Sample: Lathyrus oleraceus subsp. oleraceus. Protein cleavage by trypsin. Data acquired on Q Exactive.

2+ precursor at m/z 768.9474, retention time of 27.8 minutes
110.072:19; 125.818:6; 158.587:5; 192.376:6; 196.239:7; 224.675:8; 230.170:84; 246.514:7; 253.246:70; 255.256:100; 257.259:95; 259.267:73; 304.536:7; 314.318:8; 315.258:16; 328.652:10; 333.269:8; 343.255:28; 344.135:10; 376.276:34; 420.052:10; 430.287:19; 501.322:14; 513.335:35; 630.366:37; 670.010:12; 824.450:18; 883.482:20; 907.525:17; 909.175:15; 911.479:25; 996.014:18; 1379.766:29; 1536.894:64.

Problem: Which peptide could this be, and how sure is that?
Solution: {"(+229.16)-LSAEHGSLHK(+229.16)": "high, 99%"}

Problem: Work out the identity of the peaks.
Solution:
m/z 230.170: tag ion
m/z 1536.894: parent
m/z 630.366: b4
m/z 513.335: y2
m/z 376.276: y1
m/z 343.255: b1
m/z 911.479: b7
m/z 883.482: a7
m/z 430.287: b2
m/z 110.072: H immonium
m/z 824.450: b6
m/z 907.525: y6
m/z 315.258: a1
m/z 501.322: b3

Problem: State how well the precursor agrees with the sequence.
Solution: The m/z calculates to 768.9486, so the error is -1.5 ppm.

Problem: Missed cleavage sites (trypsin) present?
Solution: Zero.